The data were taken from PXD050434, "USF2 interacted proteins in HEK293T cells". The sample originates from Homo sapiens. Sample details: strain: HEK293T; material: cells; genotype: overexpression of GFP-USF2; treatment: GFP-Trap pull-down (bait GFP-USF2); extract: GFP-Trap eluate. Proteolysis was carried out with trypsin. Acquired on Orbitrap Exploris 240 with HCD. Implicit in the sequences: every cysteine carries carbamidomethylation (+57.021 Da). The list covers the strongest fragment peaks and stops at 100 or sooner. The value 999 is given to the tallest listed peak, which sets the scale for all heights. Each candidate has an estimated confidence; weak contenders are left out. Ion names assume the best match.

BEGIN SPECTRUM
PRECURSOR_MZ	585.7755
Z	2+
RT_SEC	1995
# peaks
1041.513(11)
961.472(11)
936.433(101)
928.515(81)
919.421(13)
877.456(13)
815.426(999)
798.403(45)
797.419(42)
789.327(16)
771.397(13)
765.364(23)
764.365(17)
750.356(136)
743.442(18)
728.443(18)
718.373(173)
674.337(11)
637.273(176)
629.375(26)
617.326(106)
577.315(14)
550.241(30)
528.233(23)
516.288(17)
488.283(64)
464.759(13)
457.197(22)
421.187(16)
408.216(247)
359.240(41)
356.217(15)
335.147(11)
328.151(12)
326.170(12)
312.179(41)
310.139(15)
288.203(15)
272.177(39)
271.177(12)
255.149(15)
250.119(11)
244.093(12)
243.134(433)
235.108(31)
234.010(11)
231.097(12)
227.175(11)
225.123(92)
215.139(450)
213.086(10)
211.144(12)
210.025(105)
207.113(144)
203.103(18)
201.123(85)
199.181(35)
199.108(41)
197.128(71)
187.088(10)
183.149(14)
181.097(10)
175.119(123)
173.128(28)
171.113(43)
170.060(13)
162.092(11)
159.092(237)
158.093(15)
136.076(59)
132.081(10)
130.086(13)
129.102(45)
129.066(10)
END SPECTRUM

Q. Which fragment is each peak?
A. {"y1": 175.12, "y2": 335.15, "y4": 550.24, "y5": 637.27, "y6": 750.36, "y7": 936.43, "b2": 235.11, "b3": 421.19, "y1-NH3": 158.09, "a2": 207.11, "immonium W": 159.09}

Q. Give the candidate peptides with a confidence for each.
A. SFWLSNTCR
Posterior probability: 99%

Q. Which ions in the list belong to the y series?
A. y1, y2, y4, y5, y6 and y7.

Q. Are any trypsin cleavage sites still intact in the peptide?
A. Count: 0.